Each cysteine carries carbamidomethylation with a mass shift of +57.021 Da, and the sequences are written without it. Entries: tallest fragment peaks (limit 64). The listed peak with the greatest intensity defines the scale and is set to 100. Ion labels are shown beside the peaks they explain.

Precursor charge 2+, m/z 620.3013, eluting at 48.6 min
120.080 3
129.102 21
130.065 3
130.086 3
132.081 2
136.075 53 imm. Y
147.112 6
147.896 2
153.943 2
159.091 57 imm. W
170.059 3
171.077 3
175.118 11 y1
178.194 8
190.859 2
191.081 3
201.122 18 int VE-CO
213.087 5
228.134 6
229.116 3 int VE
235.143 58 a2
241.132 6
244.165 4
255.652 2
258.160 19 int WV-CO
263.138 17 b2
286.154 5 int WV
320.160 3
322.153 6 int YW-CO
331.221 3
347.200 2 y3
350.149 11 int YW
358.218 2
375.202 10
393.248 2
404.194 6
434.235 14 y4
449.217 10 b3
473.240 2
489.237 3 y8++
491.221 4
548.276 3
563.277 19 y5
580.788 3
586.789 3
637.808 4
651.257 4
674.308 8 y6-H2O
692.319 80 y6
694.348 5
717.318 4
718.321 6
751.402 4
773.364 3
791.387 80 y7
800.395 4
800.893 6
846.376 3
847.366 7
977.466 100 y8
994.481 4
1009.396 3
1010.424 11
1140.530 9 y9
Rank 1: VYWVEESTAR (high, 99%)
Modifications: none | Bond coverage: 8 of 9 | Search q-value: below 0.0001 | Source protein: Phosphatidylinositol 4-kinase alpha (PI4KA, P42356) | Location: 110-119 | Observed mass: 1238.588 Da | Order not fixed by the main ion series: T8-A9

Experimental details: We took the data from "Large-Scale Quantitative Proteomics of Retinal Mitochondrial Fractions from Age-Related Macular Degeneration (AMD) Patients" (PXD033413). The sample originates from Homo sapiens. Sample conditions: material: retinal pigment epithelium, organelle-enriched fraction; clinical group: early AMD (Minnesota Grading System stage 2). Cleavage enzyme: trypsin. The mass spectrometer used for acquisition was Orbitrap Fusion Lumos.